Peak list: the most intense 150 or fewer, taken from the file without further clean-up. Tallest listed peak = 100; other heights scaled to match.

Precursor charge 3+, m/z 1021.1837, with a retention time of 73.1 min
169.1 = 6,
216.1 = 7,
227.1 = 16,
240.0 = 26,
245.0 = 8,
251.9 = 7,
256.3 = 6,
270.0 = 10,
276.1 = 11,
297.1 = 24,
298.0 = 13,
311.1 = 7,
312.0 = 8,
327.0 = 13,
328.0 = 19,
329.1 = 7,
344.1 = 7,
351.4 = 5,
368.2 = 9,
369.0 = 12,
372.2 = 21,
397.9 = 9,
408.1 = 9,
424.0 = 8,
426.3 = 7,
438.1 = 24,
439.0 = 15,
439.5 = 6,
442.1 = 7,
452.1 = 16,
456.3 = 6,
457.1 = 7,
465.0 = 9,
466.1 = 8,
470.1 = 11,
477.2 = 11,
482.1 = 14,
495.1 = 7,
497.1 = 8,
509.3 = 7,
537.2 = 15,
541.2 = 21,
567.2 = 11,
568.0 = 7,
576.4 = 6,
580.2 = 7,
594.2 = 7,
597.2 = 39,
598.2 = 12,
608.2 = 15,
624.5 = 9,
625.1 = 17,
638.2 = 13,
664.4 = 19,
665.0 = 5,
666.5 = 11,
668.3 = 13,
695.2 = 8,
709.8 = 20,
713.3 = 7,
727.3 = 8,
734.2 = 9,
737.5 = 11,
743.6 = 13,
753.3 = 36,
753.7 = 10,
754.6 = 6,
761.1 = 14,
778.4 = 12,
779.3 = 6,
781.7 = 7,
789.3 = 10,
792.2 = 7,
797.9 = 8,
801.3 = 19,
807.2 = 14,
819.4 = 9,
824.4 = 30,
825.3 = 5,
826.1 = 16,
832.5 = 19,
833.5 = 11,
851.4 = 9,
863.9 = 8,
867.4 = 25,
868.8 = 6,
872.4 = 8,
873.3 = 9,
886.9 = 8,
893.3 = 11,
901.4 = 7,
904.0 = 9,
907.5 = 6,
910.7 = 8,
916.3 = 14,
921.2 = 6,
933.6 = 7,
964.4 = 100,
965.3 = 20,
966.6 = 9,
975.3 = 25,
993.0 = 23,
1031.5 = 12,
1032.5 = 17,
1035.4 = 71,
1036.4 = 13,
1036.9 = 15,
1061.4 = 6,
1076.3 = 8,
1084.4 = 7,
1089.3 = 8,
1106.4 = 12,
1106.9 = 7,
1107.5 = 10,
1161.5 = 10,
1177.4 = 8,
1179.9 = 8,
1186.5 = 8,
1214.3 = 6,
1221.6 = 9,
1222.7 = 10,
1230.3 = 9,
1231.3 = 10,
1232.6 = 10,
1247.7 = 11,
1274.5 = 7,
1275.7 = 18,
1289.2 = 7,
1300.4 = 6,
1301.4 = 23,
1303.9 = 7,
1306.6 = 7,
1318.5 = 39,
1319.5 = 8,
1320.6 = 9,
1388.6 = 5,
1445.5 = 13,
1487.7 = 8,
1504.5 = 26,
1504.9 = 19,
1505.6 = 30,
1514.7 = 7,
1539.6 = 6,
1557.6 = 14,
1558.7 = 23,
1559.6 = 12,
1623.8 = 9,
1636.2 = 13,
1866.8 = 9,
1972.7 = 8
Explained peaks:
y10	964.4
y11	1035.4
b14	1318.5
y6	597.2
b7 or y16 2+	753.3
b8 or y18 2+	824.4
y16	1504.5
b10-NH3	975.3
y9	867.4
b4-H2O	438.1
y4	372.2
y10 isotope	965.3
b3	328.0
y5-H2O	482.1
b8-NH3	807.2
b17	1557.6
y20 2+	916.3
y11 isotope	1036.4
y7	668.3
y12	1106.4
y8-H2O	778.4
y6 isotope	598.2
b20-H2O	1866.8
y13	1177.4
y19 2+	872.4
b14 isotope	1319.5
y29 2+	1303.9
y14	1306.6
b3-NH3	311.1
b17-H2O	1539.6
b9	921.2
a11	1061.4
b4	456.3
y8-H2O isotope	779.3
b14-H2O	1300.4
Suggested sequence: QAQQPEAAPAPAASPAAPTEAAAPAQAPKPAAN
Probability correct: 0.99
Modified residues: none
Formula: C132H209N39O45
Calculated mass: 3060.5265 Da
Precursor mass error: +0.9 ppm
Bond coverage: 15 of 32
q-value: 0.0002
Protein match: Outer membrane protein assembly factor BamE (bamE, Q0K704)
Location: 175-207
Organism: Cupriavidus necator
Observed mass: 3060.529 Da

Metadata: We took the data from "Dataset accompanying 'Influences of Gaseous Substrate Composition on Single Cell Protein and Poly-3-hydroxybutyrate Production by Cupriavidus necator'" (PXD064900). The sample material stems from Cupriavidus necator H16. Recorded for this sample: strain: H16 (ATCC 17699); material: cell pellet; medium: defined minimal medium DSM 55 modified. Proteins were proteolysed with trypsin. The instrument used was Orbitrap Fusion Lumos. Fragment tolerance: 0.5 m/z.